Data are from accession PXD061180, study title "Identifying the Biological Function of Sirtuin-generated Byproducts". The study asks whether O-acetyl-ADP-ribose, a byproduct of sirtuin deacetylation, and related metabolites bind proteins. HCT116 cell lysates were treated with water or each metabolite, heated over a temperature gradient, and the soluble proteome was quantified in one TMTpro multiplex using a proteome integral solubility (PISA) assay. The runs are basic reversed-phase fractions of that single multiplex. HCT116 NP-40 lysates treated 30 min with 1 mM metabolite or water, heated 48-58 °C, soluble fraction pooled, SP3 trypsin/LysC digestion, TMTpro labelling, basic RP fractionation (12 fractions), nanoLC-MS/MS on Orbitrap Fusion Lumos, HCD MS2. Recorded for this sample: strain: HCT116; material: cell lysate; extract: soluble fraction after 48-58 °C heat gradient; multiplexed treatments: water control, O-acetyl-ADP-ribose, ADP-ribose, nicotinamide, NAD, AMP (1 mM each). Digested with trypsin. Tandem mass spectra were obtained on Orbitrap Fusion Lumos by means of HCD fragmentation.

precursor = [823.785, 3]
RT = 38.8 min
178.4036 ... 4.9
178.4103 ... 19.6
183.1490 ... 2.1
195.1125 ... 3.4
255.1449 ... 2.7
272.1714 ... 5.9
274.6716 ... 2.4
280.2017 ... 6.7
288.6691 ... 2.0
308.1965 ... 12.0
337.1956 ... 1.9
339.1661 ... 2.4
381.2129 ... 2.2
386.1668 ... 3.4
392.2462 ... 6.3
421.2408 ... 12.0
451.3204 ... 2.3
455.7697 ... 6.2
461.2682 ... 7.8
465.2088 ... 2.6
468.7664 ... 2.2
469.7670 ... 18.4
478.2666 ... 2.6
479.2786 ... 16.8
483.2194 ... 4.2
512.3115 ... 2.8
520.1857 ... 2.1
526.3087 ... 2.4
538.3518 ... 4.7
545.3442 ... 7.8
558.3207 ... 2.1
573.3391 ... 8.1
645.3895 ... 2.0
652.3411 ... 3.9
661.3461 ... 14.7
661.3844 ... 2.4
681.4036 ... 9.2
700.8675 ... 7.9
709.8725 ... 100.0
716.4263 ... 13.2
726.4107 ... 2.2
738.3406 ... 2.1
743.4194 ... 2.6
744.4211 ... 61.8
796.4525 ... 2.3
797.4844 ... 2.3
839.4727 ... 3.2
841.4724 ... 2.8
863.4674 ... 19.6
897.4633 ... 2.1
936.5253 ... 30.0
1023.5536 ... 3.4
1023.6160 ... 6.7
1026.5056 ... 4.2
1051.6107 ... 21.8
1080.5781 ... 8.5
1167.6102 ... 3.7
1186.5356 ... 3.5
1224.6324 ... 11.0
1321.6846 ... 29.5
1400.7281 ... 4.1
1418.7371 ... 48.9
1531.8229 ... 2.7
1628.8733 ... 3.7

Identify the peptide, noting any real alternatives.
[+304.2071]-SSPPAPPLPPGSGSPGTPQALPR (confidence 0.99)

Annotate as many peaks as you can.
{"y2": 272.17, "y6": 681.40, "y8": 839.47, "y9": 936.53, "y9^2": 468.77, "y10": 1023.55, "y11": 1080.58, "y12": 1167.61, "y13": 1224.63, "y14": 1321.68, "y14^2": 661.35, "y15": 1418.74, "y15^2": 709.87, "y16": 1531.82, "y17": 1628.87, "y18^2": 863.47, "b1": 392.25, "b2": 479.28, "b5": 744.42, "b6": 841.47, "b8": 1051.61, "y2-NH3": 255.14, "y14-H2O^2": 652.34, "y15-H2O": 1400.73, "y15-H2O^2": 700.87, "b2-H2O": 461.27, "b3-H2O": 558.32, "b5-H2O": 726.41, "a5": 716.43, "a8": 1023.62, "int(PP)": 195.11, "int(PPL)": 308.20, "int(PPGS)": 339.17, "int(PGSGS)": 386.17, "int(PPGSGS)": 483.22, "int(PPAPPL)": 573.34}

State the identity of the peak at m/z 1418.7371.
The ion at m/z 1418.7371 is y15, corresponding to the last 15 residues (PPGSGSPGTPQALPR), charge 1+.

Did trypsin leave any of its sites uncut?
No site was missed.

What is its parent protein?
SH3 domain-binding protein 1 (SH3BP1, Q9Y3L3), residues 585 to 607.